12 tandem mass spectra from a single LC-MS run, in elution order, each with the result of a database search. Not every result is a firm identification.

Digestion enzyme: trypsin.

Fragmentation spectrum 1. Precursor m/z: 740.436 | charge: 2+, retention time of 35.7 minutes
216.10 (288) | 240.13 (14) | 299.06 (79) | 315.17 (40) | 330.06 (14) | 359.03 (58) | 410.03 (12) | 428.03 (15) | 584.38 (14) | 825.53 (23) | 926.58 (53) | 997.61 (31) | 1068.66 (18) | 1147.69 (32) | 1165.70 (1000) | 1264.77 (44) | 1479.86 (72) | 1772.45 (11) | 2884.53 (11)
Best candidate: SQVPAATNKPVVLR
Confidence: 0.90
Next best: none close
PTMs: none; Bond coverage: 6 of 13; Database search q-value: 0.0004; Neutral mass: 1478.857 Da
Fragment annotation:
b2	216.10
internal PAA	240.13
b3	315.17
y7	825.53
y8	926.58
y9	997.61
y10	1068.66
y11-H2O	1147.69
y11	1165.70
y12	1264.77
parent	1479.86

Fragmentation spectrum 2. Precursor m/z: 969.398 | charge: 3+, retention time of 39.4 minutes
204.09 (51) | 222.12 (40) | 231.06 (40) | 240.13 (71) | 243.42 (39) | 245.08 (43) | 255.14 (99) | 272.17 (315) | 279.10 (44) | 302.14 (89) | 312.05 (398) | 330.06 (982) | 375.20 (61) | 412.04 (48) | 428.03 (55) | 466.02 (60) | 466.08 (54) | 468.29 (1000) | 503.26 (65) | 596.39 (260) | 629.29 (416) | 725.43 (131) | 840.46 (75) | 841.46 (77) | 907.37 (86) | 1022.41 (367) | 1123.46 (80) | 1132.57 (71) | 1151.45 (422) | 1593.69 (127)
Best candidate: VREEDYDDEYDDDDYEDEKPVPR
Confidence: 0.90
Next best: none close
PTMs: none; Bond coverage: 10 of 22; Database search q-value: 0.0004; Neutral mass: 2905.172 Da
Fragment annotation:
internal DD	231.06
internal ED	245.08
y2-NH3	255.14
y2	272.17
internal DY	279.10
y4	468.29
y5	596.39
b5	629.29
y6	725.43
y7	840.46
b7	907.37
b8	1022.41
y9	1132.57
b9	1151.45

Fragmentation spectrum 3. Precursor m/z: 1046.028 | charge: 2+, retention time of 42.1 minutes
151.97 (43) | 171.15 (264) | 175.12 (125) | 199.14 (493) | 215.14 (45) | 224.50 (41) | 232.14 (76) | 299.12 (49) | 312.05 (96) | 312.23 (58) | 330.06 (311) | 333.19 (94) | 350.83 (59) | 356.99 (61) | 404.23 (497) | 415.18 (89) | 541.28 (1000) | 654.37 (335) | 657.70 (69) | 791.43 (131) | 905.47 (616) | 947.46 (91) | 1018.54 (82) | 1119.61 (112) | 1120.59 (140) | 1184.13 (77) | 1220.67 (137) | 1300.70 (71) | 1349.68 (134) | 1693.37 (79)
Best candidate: VVLEGDEETTLNHIHATGR
Confidence: 0.50
Next best: VVLEGDEETTINHIHATGR [0.50]
The sequence fits with Ile and with Leu.
Neutral mass: 2090.041 Da
Fragment annotation (first sequence):
a2	171.15
y1	175.12
b2	199.14
internal TL	215.14
y2	232.14
b3	312.23
y3	333.19
y4	404.23
y5	541.28
y6	654.37
y7	791.43
y8	905.47
y9	1018.54
y10	1119.61
y11	1220.67
y12	1349.68

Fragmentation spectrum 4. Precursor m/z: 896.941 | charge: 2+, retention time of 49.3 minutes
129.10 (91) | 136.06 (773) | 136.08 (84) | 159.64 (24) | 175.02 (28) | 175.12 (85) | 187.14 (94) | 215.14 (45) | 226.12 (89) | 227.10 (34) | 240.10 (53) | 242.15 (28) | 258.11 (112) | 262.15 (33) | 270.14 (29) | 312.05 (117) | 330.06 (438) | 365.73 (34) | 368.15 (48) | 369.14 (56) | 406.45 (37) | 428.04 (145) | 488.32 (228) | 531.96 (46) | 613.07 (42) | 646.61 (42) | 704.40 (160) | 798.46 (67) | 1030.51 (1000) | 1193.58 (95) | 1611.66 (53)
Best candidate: TLQEQYPNDTDLLSR
Confidence: 0.99
Next best: none close
PTMs: none; Bond coverage: 7 of 14; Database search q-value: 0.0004; Neutral mass: 1791.867 Da
Fragment annotation:
Imm-Y	136.08
y1	175.12
a2	187.14
b2	215.14
internal QE-H2O	240.10
internal QE	258.11
y2	262.15
y4	488.32
y6	704.40
y9	1030.51
y10	1193.58

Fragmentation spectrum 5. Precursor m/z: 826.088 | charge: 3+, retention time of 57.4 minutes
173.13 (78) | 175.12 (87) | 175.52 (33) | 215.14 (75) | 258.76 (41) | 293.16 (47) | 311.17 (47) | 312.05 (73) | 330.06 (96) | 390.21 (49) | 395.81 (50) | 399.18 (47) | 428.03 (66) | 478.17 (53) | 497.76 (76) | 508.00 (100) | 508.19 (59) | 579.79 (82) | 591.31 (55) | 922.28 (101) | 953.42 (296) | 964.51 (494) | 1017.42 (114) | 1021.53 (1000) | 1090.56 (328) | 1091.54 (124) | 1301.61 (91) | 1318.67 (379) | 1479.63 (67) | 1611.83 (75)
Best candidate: RIETLFTNDLDHGPYISETVR
Confidence: 0.90
Next best: none close
PTMs: none; Bond coverage: 6 of 20; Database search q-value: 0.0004; Neutral mass: 2475.242 Da
Fragment annotation:
y1	175.12
internal TL	215.14
y10++	579.79
y5	591.31
y8	964.51
y9	1021.53
b9	1090.56
b11	1318.67

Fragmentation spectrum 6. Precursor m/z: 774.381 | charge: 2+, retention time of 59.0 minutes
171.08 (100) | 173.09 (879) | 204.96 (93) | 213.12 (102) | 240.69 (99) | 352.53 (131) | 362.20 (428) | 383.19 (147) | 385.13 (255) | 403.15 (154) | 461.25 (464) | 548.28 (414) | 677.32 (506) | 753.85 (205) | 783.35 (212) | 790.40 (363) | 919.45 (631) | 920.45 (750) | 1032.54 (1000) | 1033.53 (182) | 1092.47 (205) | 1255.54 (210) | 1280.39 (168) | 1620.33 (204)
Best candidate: DADTLLELTDASQR
Confidence: 0.90
Next best: none close
PTMs: none; Bond coverage: 6 of 13; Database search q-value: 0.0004; Neutral mass: 1546.747 Da
Fragment annotation:
b4-H2O	385.13
b4	403.15
y4	461.25
y6	677.32
y7	790.40
y8	919.45
y9	1032.54

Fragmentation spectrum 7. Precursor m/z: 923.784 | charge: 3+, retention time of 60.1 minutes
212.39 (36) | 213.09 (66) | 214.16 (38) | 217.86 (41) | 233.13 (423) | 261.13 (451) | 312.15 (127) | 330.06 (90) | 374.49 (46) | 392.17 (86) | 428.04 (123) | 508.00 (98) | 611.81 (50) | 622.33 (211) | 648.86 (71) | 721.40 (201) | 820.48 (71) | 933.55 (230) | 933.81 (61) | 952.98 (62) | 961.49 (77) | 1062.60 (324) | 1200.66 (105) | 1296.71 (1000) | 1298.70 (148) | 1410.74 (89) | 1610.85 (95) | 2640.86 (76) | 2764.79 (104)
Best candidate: M(ox)LMNNLDPDVAENPHELVVYGGIGR
Confidence: 0.90
Next best: none close
PTMs: oxidation on M1; Bond coverage: 10 of 24; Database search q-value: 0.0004; Neutral mass: 2768.330 Da
Fragment annotation:
internal DP	213.09
a2	233.13
b2	261.13
internal PDV	312.15
b3	392.17
y6	622.33
y12++	648.86
y7	721.40
y8	820.48
y9	933.55
y18-NH3++	952.98
y18++	961.49
y10	1062.60
y12	1296.71
y13	1410.74

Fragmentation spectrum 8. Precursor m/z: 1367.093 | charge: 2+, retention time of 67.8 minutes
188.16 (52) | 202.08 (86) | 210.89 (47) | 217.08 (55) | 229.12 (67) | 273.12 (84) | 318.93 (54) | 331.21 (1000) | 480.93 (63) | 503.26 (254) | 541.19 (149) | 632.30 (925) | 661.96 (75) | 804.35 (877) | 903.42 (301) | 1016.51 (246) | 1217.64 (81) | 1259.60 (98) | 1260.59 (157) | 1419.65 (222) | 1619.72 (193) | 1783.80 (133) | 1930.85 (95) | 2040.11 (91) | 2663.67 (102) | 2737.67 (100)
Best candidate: SNASSEVEFYEAC(cam)GWLVGDEGDGVR
Confidence: 0.90
Next best: none close
PTMs: carbamidomethylation on C13; Bond coverage: 11 of 24; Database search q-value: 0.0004; Neutral mass: 2732.171 Da
Fragment annotation:
b2	202.08
internal SE	217.08
internal EV	229.12
b3	273.12
y3	331.21
y5	503.26
y6	632.30
b8	804.35
y9	903.42
y10	1016.51
y12	1259.60
y13	1419.65
y15	1619.72

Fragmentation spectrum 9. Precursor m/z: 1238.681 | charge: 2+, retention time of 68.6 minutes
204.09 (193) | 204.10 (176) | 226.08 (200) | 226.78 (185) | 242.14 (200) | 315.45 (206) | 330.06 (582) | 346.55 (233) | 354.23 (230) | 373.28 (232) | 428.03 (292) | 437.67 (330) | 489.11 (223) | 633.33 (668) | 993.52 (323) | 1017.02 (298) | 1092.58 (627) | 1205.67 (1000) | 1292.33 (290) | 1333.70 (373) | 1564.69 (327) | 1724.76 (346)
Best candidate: RVVYDFVNVIQGDATLNQALIK
Confidence: 0.90
Next best: none close
PTMs: none; Bond coverage: 7 of 21; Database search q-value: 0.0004; Neutral mass: 2475.347 Da
Fragment annotation:
y3	373.28
b5	633.33
b8	993.52
b18++	1017.02
b9	1092.58
b10	1205.67
b11	1333.70

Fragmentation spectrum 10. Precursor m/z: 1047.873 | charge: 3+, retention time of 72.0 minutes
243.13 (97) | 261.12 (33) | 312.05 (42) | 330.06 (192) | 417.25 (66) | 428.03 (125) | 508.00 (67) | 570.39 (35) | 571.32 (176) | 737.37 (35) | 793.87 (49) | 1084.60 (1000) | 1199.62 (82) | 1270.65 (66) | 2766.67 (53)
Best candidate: ELLSQMGQLHNHVAAELADPASAILDIER
Confidence: 0.60
Next best: none close
Neutral mass: 3140.597 Da
Fragment annotation:
b2	243.13
y3	417.25
y10	1084.60
y11	1199.62
y12	1270.65

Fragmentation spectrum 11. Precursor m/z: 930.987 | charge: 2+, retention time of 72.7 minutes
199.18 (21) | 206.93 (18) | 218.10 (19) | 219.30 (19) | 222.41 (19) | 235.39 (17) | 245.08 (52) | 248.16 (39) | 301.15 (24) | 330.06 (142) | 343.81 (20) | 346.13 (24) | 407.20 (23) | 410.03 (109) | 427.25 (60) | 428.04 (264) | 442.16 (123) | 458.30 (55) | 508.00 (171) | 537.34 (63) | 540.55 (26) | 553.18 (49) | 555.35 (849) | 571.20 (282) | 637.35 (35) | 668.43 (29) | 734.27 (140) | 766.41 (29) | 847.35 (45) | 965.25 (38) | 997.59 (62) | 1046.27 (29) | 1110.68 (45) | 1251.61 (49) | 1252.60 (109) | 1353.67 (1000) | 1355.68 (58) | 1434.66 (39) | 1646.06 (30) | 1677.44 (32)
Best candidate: QNTDEYIDTILPPLTK
Confidence: 0.90
Next best: none close
PTMs: none; Bond coverage: 6 of 15; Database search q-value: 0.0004; Neutral mass: 1859.959 Da
Fragment annotation:
internal DE	245.08
y2	248.16
b4-NH3	442.16
y4	458.30
y5-H2O	537.34
y5	555.35
b5-NH3	571.20
y6	668.43
b6-NH3	734.27
b7-NH3	847.35
y9	997.59
y10	1110.68

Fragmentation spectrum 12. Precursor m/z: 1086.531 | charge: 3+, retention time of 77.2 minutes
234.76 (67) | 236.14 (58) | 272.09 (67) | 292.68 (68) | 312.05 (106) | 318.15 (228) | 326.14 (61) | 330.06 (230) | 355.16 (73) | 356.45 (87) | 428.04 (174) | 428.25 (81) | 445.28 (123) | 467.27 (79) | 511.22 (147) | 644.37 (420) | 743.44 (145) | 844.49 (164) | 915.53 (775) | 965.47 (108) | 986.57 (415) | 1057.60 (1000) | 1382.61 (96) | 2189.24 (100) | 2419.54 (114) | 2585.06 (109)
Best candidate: DSSQPAGTVHDMGVFASLDDAVAAATVAQQGLK
Confidence: 0.90
Next best: none close
PTMs: none; Bond coverage: 8 of 32; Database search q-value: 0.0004; Neutral mass: 3256.571 Da
Fragment annotation:
b3-H2O	272.09
y4-NH3	428.25
y4	445.28
y6	644.37
y7	743.44
y8	844.49
y9	915.53
y10	986.57
y11	1057.60
b14	1382.61